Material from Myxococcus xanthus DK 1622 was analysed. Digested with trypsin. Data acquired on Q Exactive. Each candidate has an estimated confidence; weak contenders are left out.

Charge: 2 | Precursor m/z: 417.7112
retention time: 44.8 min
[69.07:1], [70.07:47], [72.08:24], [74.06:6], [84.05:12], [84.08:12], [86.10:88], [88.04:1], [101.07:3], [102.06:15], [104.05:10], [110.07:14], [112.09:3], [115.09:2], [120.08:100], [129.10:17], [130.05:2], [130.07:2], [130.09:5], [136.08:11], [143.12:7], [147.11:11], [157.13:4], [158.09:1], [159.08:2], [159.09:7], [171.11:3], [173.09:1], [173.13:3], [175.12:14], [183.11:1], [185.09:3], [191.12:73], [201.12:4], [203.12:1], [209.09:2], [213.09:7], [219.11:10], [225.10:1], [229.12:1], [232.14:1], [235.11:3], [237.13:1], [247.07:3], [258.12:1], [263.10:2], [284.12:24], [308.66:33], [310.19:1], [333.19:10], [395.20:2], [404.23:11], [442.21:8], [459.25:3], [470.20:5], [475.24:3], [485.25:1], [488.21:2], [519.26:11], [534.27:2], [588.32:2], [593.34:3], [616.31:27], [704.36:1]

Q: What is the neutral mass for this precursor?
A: Neutral mass = 2 × (m/z − 1.00728) = 833.408 Da.

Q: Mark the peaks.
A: 147.11 y1, 333.19 y2, 404.23 y3, 519.26 y4, 616.31 y5, 308.66 y5 2+, 219.11 b2, 129.10 y1-H2O, 130.09 y1-NH3, 191.12 a2, 185.09 internal PD-CO, 213.09 internal PD, 258.12 internal AW, 284.12 internal PDA, 470.20 internal PDAW, 70.07 immonium P, 84.08 immonium K-NH3, 88.04 immonium D, 120.08 immonium F, 159.09 immonium W

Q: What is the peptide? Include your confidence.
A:
  AFPDAWK (0.99)

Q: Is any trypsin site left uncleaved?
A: No missed sites.

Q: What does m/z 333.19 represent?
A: You are looking at y2 at m/z 333.19, which corresponds to the last 2 residues (WK), charge 1+.